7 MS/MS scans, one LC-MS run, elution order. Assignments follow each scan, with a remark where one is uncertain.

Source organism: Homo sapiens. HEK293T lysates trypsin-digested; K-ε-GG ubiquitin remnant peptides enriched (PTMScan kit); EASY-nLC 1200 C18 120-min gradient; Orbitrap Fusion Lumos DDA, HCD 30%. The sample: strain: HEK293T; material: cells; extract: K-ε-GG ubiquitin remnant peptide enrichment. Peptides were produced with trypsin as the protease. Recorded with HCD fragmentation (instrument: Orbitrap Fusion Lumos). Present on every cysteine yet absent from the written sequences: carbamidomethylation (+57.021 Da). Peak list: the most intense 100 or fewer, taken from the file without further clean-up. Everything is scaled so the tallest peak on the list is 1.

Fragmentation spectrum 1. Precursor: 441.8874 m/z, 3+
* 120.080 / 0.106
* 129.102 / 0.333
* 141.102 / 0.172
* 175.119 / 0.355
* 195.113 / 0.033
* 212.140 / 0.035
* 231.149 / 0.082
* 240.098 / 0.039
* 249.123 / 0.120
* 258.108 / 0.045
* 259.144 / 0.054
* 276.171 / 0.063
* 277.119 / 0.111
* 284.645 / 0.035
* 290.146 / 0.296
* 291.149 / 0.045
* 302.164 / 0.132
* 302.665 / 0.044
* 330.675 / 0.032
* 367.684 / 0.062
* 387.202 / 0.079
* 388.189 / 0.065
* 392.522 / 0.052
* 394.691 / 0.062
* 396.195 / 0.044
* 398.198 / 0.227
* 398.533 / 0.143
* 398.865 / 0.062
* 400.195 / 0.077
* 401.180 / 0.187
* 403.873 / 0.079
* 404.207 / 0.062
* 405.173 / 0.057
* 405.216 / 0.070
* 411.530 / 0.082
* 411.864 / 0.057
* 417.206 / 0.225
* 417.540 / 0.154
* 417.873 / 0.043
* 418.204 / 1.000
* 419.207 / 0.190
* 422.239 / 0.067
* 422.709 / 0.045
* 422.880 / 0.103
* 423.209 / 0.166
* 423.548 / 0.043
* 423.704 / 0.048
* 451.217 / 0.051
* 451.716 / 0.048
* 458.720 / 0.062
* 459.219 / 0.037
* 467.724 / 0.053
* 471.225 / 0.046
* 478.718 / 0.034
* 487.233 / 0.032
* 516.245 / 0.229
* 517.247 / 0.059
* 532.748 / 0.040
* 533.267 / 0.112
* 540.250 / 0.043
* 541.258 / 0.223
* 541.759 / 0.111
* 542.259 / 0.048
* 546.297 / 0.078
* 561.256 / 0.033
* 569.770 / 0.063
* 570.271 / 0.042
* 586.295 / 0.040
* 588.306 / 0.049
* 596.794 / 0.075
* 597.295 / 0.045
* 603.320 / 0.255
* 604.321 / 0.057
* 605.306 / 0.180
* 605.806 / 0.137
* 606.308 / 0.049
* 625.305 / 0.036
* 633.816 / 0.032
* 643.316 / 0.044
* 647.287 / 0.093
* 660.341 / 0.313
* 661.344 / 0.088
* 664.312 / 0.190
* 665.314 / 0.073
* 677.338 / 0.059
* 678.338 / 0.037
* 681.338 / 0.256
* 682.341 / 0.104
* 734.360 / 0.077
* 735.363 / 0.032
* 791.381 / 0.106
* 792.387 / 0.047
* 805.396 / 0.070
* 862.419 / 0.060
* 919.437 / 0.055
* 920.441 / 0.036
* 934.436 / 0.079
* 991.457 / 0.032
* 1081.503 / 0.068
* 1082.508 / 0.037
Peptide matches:
#1 KFEQMK[+114.0429]QDR - 0.99
Ion assignments:
- 418.204: y3
- 175.119: y1
- 660.341: y4
- 290.146: y2
- 516.245: b4-NH3
- 419.207: y3 M+1
- 664.312: b5
- 401.180: y3-NH3
- 249.123: int(FE-CO)
- 533.267: b4
- 277.119: int(FE)
- 791.381: y5
- 120.080: Imm-F
- 647.287: b5-NH3
- 661.344: y4 M+1
- 387.202: b3-H2O
- 400.195: y3-H2O
- 665.314: b5 M+1
- 405.216: b3
- 388.189: b3-NH3
- 276.171: b2
- 517.247: b4-NH3 M+1
- 405.173: int(FEQ)
- 919.437: y6
- 259.144: b2-NH3
- 451.217: y6-H2O(2+)
- 451.716: y6-H2O(2+) M+1
- 792.387: y5 M+1
- 291.149: y2 M+1
- 258.108: int(EQ)
- 396.195: y5(2+)
- 643.316: y4-NH3
- 240.098: int(EQ-H2O)
- 920.441: y6 M+1
- 330.675: y4(2+)

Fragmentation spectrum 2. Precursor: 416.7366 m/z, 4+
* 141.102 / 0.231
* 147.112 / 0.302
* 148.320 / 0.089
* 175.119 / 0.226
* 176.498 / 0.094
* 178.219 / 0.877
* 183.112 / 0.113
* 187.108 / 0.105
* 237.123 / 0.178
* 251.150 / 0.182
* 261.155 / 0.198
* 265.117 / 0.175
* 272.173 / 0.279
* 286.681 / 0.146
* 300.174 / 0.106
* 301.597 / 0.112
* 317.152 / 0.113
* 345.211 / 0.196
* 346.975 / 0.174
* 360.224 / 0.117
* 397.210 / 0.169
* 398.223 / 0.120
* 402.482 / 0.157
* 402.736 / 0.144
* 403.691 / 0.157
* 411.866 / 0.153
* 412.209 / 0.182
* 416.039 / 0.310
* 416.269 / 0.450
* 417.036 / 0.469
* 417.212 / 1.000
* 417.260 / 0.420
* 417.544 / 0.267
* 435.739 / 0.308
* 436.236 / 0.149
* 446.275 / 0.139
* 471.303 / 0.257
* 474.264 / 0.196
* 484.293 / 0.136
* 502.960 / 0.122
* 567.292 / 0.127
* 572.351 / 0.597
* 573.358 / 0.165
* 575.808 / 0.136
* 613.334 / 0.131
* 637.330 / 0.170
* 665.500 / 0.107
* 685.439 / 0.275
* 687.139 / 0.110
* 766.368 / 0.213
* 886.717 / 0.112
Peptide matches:
#1 TGK[+114.0429]HDVQVLTAKPR - 0.90
Ion assignments:
- 572.351: y5
- 272.173: y2
- 685.439: y6
- 471.303: y4
- 175.119: y1
- 573.358: y5 M+1
- 286.681: y5(2+)

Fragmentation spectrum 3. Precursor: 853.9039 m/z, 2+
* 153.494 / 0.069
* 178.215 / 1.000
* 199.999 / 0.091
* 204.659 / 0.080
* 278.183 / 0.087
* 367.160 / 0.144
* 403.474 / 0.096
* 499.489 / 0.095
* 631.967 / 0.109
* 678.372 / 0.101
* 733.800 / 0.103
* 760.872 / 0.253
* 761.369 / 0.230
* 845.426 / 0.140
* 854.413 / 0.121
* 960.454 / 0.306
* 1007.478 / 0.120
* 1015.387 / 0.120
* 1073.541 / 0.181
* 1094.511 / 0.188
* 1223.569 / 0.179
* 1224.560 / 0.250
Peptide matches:
#1 ADPTVESEEAFK[+114.0429]NR - 0.90
Ion assignments:
- 760.872: y12(2+)
- 761.369: y12(2+) M+1
- 1094.511: y8
- 1223.569: y9
- 367.160: b4-H2O
- 1007.478: y7
- 678.372: y4

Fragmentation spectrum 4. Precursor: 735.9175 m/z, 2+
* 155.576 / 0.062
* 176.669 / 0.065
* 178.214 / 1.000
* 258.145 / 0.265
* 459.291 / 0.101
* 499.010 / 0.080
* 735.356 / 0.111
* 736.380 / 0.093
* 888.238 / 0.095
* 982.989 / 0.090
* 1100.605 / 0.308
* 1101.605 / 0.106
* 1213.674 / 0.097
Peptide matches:
#1 SVALGQDK[+114.0429]VALQK - 0.90
Ion assignments:
- 1100.605: y9
- 258.145: b3
- 1101.605: y9 M+1
- 459.291: y4
- 1213.674: y10

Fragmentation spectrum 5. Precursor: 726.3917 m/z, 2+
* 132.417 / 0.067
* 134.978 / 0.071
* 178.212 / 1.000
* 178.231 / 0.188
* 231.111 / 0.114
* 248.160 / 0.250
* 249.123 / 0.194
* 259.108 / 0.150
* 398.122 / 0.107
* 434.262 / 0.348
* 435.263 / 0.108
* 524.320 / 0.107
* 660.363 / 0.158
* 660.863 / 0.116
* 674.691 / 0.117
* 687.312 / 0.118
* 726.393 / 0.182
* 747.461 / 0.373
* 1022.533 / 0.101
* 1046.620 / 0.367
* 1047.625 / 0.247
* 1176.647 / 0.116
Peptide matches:
#1 EFEGK[+114.0429]TLVSVTK - 0.90
Ion assignments:
- 747.461: y7
- 1046.620: y9
- 434.262: y4
- 248.160: y2
- 1047.625: y9 M+1
- 249.123: a2
- 726.393: precursor(2+)
- 259.108: b2-H2O
- 687.312: b5-H2O
- 435.263: y4 M+1

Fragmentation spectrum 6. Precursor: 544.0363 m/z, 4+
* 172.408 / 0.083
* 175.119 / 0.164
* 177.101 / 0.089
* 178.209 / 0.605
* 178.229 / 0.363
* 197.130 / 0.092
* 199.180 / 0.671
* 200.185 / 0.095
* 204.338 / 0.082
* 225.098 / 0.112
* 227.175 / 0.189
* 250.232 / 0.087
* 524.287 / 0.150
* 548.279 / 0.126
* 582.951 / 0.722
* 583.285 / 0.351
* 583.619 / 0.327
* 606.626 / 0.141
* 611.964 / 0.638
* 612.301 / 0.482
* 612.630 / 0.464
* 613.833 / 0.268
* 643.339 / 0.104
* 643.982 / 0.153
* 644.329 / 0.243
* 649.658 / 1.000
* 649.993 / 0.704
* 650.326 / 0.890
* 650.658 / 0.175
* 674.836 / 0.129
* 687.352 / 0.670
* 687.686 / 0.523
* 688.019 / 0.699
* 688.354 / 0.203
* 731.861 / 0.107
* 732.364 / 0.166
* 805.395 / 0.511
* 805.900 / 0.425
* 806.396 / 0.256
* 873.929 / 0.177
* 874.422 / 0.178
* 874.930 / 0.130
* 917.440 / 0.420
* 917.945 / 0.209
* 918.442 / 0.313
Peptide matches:
#1 ILLSHFNWDK[+114.0429]EKLMER - 0.65
#2 ILLSHFNWDKEK[+114.0429]LMER - 0.35
The fragments leave the site open.
Ion assignments, taking the likeliest candidate:
- 649.658: y14(3+)
- 650.326: y14(3+) M+2
- 582.951: y12(3+)
- 649.993: y14(3+) M+1
- 688.019: y15(3+) M+2
- 199.180: a2
- 687.352: y15(3+)
- 611.964: y13(3+)
- 687.686: y15(3+) M+1
- 805.395: y11(2+)
- 612.301: y13(3+) M+1
- 805.900: y11(2+) M+1
- 917.440: y13(2+)
- 583.285: y12(3+) M+1
- 583.619: y12(3+) M+2
- 918.442: y13(2+) M+2
- 806.396: y11(2+) M+2
- 917.945: y13(2+) M+1
- 688.354: y15(3+) M+3
- 227.175: b2
- 873.929: y12(2+)
- 650.658: y14(3+) M+3
- 732.364: y10(2+) M+1
- 175.119: y1
- 524.287: y7(2+)
- 674.836: y9(2+)
- 548.279: y4
- 225.098: int(SH)
- 731.861: y10(2+)
- 200.185: a2 M+1

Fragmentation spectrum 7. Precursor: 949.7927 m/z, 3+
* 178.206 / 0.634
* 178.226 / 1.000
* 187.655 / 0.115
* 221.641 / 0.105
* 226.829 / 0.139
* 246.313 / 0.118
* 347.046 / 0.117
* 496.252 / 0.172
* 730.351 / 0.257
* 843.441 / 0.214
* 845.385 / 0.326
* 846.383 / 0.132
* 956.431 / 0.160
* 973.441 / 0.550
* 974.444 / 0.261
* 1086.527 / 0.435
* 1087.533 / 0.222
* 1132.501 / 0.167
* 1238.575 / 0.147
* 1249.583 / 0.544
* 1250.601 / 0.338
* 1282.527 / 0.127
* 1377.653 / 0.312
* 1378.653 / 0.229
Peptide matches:
#1 GNDELVK[+114.0429]QEMLVQYLQDAYSFSR - 0.90
Ion assignments:
- 973.441: y8
- 1249.583: y10
- 1086.527: y9
- 845.385: y7
- 1377.653: y11
- 974.444: y8 M+1
- 730.351: y6
- 1378.653: y11 M+1
- 1087.533: y9 M+1
- 496.252: y4
- 956.431: y8-NH3
- 846.383: y7 M+1